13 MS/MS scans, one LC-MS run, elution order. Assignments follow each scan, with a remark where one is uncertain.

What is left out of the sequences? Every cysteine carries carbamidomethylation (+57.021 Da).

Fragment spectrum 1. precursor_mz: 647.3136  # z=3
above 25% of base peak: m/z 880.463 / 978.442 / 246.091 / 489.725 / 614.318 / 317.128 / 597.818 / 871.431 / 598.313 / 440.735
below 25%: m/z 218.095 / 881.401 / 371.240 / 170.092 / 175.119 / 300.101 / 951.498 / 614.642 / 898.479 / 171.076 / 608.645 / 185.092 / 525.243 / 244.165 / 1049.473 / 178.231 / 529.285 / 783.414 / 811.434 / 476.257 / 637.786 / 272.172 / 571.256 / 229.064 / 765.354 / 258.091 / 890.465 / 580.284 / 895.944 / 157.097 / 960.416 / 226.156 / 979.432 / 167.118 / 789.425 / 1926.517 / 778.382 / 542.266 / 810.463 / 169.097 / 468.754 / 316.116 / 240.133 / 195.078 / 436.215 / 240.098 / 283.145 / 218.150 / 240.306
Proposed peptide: GEGPAVPGDTPPPT[Phospho]PRSAR with an M+1 precursor, unlikely, 20% or GEGPAVPGDT[Phospho]PPPTPRSAR with an M+1 precursor, unlikely, 10% or GEGPAVPGDTPPPTPRS[Phospho]AR with an M+1 precursor, unlikely, 10% or something else, possible, 60%
The fragments leave the site open.
Observed mass: 1938.919 Da (M+1 peak)
Explained peaks under the best match: 175.12 is y1 | 580.28 is y10²⁺ | 614.32 is parent-H3PO4³⁺ | 637.79 is y11²⁺ | 881.40 is b10 | 978.44 is b11

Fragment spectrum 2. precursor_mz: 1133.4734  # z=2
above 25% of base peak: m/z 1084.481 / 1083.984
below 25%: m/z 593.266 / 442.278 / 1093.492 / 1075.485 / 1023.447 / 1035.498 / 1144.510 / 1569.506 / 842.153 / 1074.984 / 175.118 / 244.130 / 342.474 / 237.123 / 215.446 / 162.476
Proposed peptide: RASYDSVEDSSESENS[Phospho]PVAR with an M+1 precursor, unlikely, 30% or RASYDSVEDS[Phospho]SESENSPVAR with an M+1 precursor, unlikely, 20% or RASYDSVEDSSES[Phospho]ENSPVAR with an M+1 precursor, unlikely, 5% or something else, possible, 45%
The fragments leave the site open.
Observed mass: 2264.932 Da (M+1 peak)
Explained peaks under the best match: 175.12 is y1 | 442.28 is y4 | 593.27 is b5 | 1023.45 is b9 | 1083.98 is parent-H3PO4²⁺ | 1084.48 is parent-H3PO4²⁺ M+1 | 1144.51 is y11-H3PO4

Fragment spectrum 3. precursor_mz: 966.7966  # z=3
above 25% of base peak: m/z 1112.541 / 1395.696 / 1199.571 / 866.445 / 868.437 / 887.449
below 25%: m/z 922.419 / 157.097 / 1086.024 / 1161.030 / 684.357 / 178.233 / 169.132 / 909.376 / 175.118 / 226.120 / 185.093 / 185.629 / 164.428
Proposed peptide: SPSQQRLS[Phospho]PQGQQPVSPQSGSPQQQR with an M+1 precursor, possible, 60% or SPS[Phospho]QQRLSPQGQQPVSPQSGSPQQQR with an M+1 precursor, unlikely, 20% or S[Phospho]PSQQRLSPQGQQPVSPQSGSPQQQR with an M+1 precursor, unlikely, 10%
The fragments leave the site open.
Observed mass: 2897.368 Da (M+1 peak)
Explained peaks under the best match: 157.10 is a2 | 175.12 is y1 | 185.09 is b2 | 226.12 is internal-PQ | 866.45 is b8-H3PO4 | 1112.54 is y10 | 1161.03 is b22-H2O²⁺ | 1199.57 is y11 | 1395.70 is y13

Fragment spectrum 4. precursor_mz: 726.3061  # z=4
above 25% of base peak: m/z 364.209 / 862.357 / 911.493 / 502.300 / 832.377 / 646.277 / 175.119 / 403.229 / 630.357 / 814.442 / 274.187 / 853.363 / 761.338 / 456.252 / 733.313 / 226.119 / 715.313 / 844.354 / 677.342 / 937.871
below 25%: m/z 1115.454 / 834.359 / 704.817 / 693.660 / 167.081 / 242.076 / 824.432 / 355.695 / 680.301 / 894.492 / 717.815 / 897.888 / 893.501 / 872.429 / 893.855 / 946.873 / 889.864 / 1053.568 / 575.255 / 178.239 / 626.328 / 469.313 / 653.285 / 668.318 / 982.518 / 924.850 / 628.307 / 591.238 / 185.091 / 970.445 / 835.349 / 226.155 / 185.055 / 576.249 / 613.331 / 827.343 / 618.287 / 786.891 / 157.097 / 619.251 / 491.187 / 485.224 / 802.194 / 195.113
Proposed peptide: SRDESASETST[Phospho]PSEHS[Phospho]AAPSPQVEVR with an M+1 precursor, unlikely, 35% or SRDESASETST[Phospho]PS[Phospho]EHSAAPSPQVEVR with an M+1 precursor, unlikely, 25% or SRDESASETS[Phospho]TPSEHS[Phospho]AAPSPQVEVR with an M+1 precursor, unlikely, 10% or SRDESASETS[Phospho]TPS[Phospho]EHSAAPSPQVEVR with an M+1 precursor, unlikely, 10% or something else, unlikely, 20%
The fragments leave the site open.
Observed mass: 2901.195 Da (M+1 peak)
Explained peaks under the best match: 157.10 is internal-PS-CO | 167.08 is internal-PS-H2O | 175.12 is y1 | 185.09 is internal-PS | 226.12 is internal-PQ | 274.19 is y2 | 355.70 is y6-NH3²⁺ | 364.21 is y6²⁺ | 403.23 is y3 | 456.25 is y8²⁺ | 502.30 is y4 | 613.33 is y5-NH3 | 618.29 is a6 | 630.36 is y5 | 646.28 is b6 | 733.31 is b7 | 786.89 is y15-H3PO4²⁺ | 814.44 is y7 | 834.36 is a8 | 844.35 is b8-H2O | 862.36 is b8 | 911.49 is y8 | 946.87 is b18-H3PO4²⁺ | 1053.57 is y10

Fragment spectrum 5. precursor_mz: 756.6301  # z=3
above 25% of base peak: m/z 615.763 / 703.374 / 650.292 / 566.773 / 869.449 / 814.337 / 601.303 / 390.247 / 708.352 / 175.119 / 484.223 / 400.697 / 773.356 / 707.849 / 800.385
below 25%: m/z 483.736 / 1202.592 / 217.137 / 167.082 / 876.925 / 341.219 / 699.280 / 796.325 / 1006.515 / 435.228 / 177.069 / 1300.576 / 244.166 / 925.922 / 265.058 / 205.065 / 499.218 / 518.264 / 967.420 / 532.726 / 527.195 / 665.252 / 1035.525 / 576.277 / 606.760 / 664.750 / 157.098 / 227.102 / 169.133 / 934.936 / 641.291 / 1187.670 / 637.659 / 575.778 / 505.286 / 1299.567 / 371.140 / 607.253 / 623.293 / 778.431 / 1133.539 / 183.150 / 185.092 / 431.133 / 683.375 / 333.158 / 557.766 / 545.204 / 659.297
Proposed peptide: M[Oxidation]GPSSSPIPS[Phospho]PS[Phospho]PS[Phospho]PTDSKR, unlikely, 35% or M[Oxidation]GPSSS[Phospho]PIPS[Phospho]PSPS[Phospho]PTDSKR, unlikely, 15% or M[Oxidation]GPSSS[Phospho]PIPSPS[Phospho]PS[Phospho]PTDSKR, unlikely, 10% or M[Oxidation]GPS[Phospho]SSPIPS[Phospho]PSPS[Phospho]PTDSKR, unlikely, 5% or something else, unlikely, 35%
The fragments leave the site open.
Observed mass: 2266.868 Da
Explained peaks under the best match: 175.12 is y1 | 177.07 is a2 | 205.07 is b2 | 371.14 is b4-H2O | 390.25 is y3 | 435.23 is y8-H3PO4²⁺ | 484.22 is y8²⁺ | 499.22 is b6-CH4SO | 545.20 is b6-H2O | 699.28 is y12-H3PO4²⁺ | 703.37 is y6 | 773.36 is b8 | 869.45 is y8-H3PO4 | 967.42 is y8

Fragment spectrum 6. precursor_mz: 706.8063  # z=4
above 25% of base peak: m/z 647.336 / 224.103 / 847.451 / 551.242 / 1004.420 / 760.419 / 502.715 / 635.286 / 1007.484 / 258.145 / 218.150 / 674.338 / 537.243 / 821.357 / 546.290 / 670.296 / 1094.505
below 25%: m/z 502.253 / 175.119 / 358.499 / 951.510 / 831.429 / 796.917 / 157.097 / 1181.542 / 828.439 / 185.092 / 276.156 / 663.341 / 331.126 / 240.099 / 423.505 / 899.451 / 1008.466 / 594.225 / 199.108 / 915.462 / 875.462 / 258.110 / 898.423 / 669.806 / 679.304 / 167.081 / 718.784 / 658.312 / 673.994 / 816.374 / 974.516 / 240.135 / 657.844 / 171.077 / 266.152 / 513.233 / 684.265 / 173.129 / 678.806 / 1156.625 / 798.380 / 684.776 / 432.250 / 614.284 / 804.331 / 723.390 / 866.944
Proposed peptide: GMHMHQVGGS[Phospho]PPASSTSSCSLTNDVAK with an M+1 precursor, confident, 99%
Theoretical neutral mass: 2822.1823 Da
Bond coverage: 12 of 26
Observed mass: 2823.196 Da (M+1 peak)
Explained peaks: 157.10 is internal-VG | 218.15 is y2 | 266.15 is internal-PPA | 331.13 is internal-TND | 432.25 is y4 | 502.72 is b10-H3PO4²⁺ | 546.29 is y5 | 551.24 is b11-H3PO4²⁺ | 594.23 is b5 | 635.29 is b13-H3PO4²⁺ | 647.34 is y6 | 678.81 is b14-H3PO4²⁺ | 679.30 is b14-H3PO4²⁺ M+1 | 684.27 is b13²⁺ | 718.78 is b14-H2O²⁺ | 760.42 is y7 | 804.33 is b7-NH3 | 821.36 is b7 | 847.45 is y8 | 1004.42 is b10-H3PO4 | 1007.48 is y9 | 1094.51 is y10 | 1181.54 is y11

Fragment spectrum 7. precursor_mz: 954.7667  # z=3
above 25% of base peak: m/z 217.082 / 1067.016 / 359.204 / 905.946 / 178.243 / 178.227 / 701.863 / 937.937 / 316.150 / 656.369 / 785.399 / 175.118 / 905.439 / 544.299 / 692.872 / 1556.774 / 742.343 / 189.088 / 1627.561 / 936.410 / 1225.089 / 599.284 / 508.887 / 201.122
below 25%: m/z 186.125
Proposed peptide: SEVTSQSGLSNS[Phospho]SDSLDSSTRPPSVTR with an M+1 precursor, unlikely, 25% or SEVTSQSGLS[Phospho]NSSDSLDSSTRPPSVTR with an M+1 precursor, unlikely, 25% or SEVTSQSGLSNSS[Phospho]DSLDSSTRPPSVTR with an M+1 precursor, unlikely, 20% or SEVTSQSGLSNSSDS[Phospho]LDSSTRPPSVTR with an M+1 precursor, unlikely, 10% or something else, unlikely, 20%
The fragments leave the site open.
Observed mass: 2861.278 Da (M+1 peak)
Explained peaks under the best match: 175.12 is y1 | 189.09 is a2 | 217.08 is b2 | 316.15 is b3 | 544.30 is y10²⁺ | 656.37 is y6 | 692.87 is y13-H2O²⁺ | 701.86 is y13²⁺ | 937.94 is y18-H3PO4²⁺

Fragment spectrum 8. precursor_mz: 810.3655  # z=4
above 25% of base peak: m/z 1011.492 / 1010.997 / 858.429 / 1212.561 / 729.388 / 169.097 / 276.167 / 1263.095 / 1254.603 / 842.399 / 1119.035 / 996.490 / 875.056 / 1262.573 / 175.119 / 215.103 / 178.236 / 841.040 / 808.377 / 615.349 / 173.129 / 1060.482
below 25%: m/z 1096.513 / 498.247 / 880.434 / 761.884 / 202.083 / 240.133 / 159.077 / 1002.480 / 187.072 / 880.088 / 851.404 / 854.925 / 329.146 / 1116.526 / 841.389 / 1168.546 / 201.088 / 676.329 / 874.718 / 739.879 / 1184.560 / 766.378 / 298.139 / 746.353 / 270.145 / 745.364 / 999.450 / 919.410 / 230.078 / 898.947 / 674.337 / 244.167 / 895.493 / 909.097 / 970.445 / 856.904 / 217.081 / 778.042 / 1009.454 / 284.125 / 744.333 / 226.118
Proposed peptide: VDNSSLTGESEPQTRS[Phospho]PEFTHENPLETR with an M+1 precursor, likely, 70% or VDNSSLTGESEPQT[Phospho]RSPEFTHENPLETR with an M+1 precursor, unlikely, 10% or VDNSSLTGESEPQTRSPEFT[Phospho]HENPLETR with an M+1 precursor, unlikely, 5%
The fragments leave the site open.
Observed mass: 3237.433 Da (M+1 peak)
Explained peaks under the best match: 175.12 is y1 | 215.10 is b2 | 276.17 is y2 | 329.15 is b3 | 498.25 is y8²⁺ | 615.35 is y5 | 729.39 is y6 | 841.04 is y21³⁺ | 841.39 is y7-NH3 | 842.40 is y7-NH3 M+1 | 858.43 is y7 | 874.72 is y22³⁺ | 875.06 is y22³⁺ M+1 | 970.45 is y25³⁺ | 1011.00 is y17-H3PO4²⁺ | 1011.49 is y17-H3PO4²⁺ M+1 | 1119.04 is y19-H3PO4²⁺ | 1262.57 is y22-H3PO4²⁺

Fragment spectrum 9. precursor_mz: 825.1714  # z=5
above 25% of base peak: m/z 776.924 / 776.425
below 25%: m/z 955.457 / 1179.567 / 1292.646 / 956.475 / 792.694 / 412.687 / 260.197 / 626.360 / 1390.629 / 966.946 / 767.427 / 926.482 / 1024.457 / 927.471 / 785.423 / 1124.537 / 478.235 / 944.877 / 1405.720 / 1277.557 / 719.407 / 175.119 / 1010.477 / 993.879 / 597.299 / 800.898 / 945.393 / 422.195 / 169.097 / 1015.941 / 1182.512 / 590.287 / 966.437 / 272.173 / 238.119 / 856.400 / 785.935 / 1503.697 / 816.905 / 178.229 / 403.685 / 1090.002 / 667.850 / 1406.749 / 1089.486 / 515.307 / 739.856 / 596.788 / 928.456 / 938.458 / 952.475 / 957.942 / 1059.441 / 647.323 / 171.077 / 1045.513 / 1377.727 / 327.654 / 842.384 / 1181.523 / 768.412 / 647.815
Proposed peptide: SRGEHSSTLPASTPSYTSGTSPTSLSSLEEDSDSS[Phospho]PSRR with an M+1 precursor, unlikely, 10% or SRGEHSSTLPASTPSYTSGTS[Phospho]PTSLSSLEEDSDSSPSRR with an M+1 precursor, unlikely, 10% or SRGEHSSTLPAS[Phospho]TPSYTSGTSPTSLSSLEEDSDSSPSRR with an M+1 precursor, unlikely, 10% or SRGEHSSTLPAST[Phospho]PSYTSGTSPTSLSSLEEDSDSSPSRR with an M+1 precursor, unlikely, 10% or something else, possible, 60%
The fragments leave the site open.
Observed mass: 4120.821 Da (M+1 peak)
Explained peaks under the best match: 175.12 is y1 | 327.65 is b6²⁺ | 412.69 is b8-H2O²⁺ | 478.24 is b9²⁺ | 515.31 is y4 | 596.79 is b12-H2O²⁺ | 647.32 is b13-H2O²⁺ | 647.82 is b13-NH3²⁺ | 739.86 is b15-NH3²⁺ | 842.38 is b8 | 927.47 is a9 | 955.46 is b9 | 966.44 is y18-H3PO4²⁺ | 966.95 is y18-H3PO4²⁺ M+1 | 1181.52 is y22²⁺

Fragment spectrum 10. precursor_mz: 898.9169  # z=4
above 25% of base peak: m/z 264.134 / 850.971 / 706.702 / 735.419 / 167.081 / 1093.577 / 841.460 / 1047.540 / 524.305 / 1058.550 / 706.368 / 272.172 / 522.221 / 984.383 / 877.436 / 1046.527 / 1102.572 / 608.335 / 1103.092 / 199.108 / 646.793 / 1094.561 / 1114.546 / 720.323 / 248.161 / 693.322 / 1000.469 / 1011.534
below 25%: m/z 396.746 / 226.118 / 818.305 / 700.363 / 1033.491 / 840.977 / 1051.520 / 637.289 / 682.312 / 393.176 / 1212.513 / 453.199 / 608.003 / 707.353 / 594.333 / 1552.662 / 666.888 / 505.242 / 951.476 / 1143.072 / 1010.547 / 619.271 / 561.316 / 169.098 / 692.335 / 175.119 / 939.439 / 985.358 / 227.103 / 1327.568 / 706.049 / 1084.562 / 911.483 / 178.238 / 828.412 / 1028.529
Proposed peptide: TPS[Phospho]PPEEPSPLPS[Phospho]PTAS[Phospho]PNHTLAPASPAPVRPR, possible, 45% or TPS[Phospho]PPEEPS[Phospho]PLPS[Phospho]PTASPNHTLAPASPAPVRPR, unlikely, 10% or TPS[Phospho]PPEEPS[Phospho]PLPSPTAS[Phospho]PNHTLAPASPAPVRPR, unlikely, 10% or TPS[Phospho]PPEEPSPLPS[Phospho]PT[Phospho]ASPNHTLAPASPAPVRPR, unlikely, 10% or something else, unlikely, 25%
The fragments leave the site open.
Observed mass: 3591.638 Da
Explained peaks under the best match: 175.12 is y1 | 199.11 is b2 | 272.17 is y2 | 396.75 is y7²⁺ | 453.20 is internal-PPEE | 524.31 is y10²⁺ | 666.89 is y13²⁺ | 706.37 is y20³⁺ | 706.70 is y20³⁺ M+1 | 720.32 is b7-H3PO4 | 735.42 is y14²⁺ | 818.31 is b7 | 840.98 is y16²⁺ | 951.48 is y18-NH3²⁺ | 1114.55 is b11-H3PO4 | 1212.51 is b11

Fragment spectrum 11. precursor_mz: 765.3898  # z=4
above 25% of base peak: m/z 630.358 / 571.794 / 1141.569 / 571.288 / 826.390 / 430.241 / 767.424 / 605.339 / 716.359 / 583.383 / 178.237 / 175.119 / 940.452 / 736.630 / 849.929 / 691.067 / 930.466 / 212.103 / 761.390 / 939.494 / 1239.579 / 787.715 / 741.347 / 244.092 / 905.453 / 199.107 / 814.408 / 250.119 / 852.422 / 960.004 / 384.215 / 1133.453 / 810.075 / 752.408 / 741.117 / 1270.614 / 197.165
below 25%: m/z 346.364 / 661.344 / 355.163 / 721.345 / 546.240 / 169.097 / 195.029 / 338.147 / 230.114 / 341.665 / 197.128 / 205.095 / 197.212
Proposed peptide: KLLLDPS[Phospho]STPTKALN[Deamidated]GAEPNYHSLPSAR, unlikely, 30% or KLLLDPSST[Phospho]PTKALNGAEPNYHSLPSAR with an M+1 precursor, unlikely, 30% or KLLLDPSS[Phospho]TPTKALNGAEPNYHSLPSAR with an M+1 precursor, unlikely, 10% or KLLLDPS[Phospho]STPTKALNGAEPNYHSLPSAR with an M+1 precursor, unlikely, 10% or something else, unlikely, 20%
Observed mass: 3057.530 Da
Explained peaks under the best match: 175.12 is y1 | 244.09 is internal-N[Deamidated]GA | 355.16 is internal-GAEP | 384.22 is y7²⁺ | 430.24 is y4 | 571.29 is y10²⁺ | 571.79 is y10²⁺ M+1 | 583.38 is b5 | 630.36 is y6 | 767.42 is y7 | 930.47 is y8 | 1141.57 is y10 | 1270.61 is y11

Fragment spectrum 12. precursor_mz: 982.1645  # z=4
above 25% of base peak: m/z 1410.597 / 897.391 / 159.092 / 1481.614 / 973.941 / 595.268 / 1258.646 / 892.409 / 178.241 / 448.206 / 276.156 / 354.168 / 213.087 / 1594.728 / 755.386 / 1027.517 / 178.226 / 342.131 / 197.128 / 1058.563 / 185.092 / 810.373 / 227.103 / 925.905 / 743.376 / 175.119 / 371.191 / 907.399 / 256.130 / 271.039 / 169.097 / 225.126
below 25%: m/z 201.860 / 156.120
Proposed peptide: KCTIAGVAY[Phospho]GHVPEPEDYGCSPDEWQSSQFGDEK with an M+2 precursor, unlikely, 25% or KCTIAGVAYGHVPEPEDY[Phospho]GCSPDEWQSSQFGDEK with an M+2 precursor, unlikely, 15% or KCT[Phospho]IAGVAYGHVPEPEDYGCSPDEWQSSQFGDEK with an M+2 precursor, unlikely, 15% or KCTIAGVAYGHVPEPEDYGCS[Phospho]PDEWQSSQFGDEK with an M+2 precursor, unlikely, 5% or something else, possible, 40%
The fragments leave the site open.
Observed mass: 3924.629 Da (M+2 peak)
Explained peaks under the best match: 159.09 is imm(W) | 276.16 is y2 | 342.13 is internal-PED | 448.21 is y4 | 595.27 is y5 | 810.37 is y7 | 897.39 is y8

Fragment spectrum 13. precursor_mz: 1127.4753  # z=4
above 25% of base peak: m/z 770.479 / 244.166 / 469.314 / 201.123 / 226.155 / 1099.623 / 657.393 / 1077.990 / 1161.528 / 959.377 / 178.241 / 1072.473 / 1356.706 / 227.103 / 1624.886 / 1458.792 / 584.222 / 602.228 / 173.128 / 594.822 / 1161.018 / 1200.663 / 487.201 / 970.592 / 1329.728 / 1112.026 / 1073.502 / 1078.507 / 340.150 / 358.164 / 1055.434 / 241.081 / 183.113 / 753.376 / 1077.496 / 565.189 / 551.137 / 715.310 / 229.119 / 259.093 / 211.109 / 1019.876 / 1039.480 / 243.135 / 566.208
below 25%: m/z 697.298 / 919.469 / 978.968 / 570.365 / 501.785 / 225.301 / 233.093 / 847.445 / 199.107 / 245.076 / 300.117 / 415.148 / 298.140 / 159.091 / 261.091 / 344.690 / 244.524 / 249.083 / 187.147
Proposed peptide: EVEEDLDELYDSLEMYNPS[Phospho]DS[Phospho]GPEMEETESILSTPKPK with an M+1 precursor, likely, 75% or EVEEDLDELYDS[Phospho]LEMYNPSDS[Phospho]GPEMEETESILSTPKPK with an M+1 precursor, unlikely, 5% or something else, unlikely, 20%
The fragments leave the site open.
Observed mass: 4505.872 Da (M+1 peak)
Explained peaks under the best match: 199.11 is internal-TP | 201.12 is a2 | 211.11 is b2-H2O | 226.16 is y2-H2O | 227.10 is internal-PE | 229.12 is b2 | 241.08 is internal-EE-H2O | 243.14 is internal-EL | 244.17 is y2 | 245.08 is internal-ED | 259.09 is internal-EE | 261.09 is internal-EM | 340.15 is b3-H2O | 358.16 is b3 | 469.31 is y4 | 487.20 is b4 | 570.37 is y5 | 584.22 is b5-H2O | 602.23 is b5 | 657.39 is y6 | 697.30 is b6-H2O | 715.31 is b6 | 770.48 is y7 | 959.38 is b8 | 970.59 is y9 | 1072.47 is b9 | 1077.99 is y19²⁺ | 1099.62 is y10 | 1161.02 is y21-H3PO4²⁺ | 1161.53 is y21-H3PO4²⁺ M+1 | 1200.66 is y11 | 1329.73 is y12 | 1458.79 is y13

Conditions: The sample was sourced from Mus musculus. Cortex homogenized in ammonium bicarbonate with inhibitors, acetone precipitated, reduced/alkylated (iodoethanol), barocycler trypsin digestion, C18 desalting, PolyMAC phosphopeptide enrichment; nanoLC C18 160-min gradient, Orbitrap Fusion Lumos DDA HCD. Conditions of this sample: strain: C57; material: sensorimotor cortex homogenate; treatment: monomeric alpha-synuclein (control); time: 3 months post-injection; extract: phosphopeptide enrichment (PolyMAC). Cleavage enzyme: trypsin. Note that the data were acquired on Orbitrap Fusion Lumos with HCD fragmentation.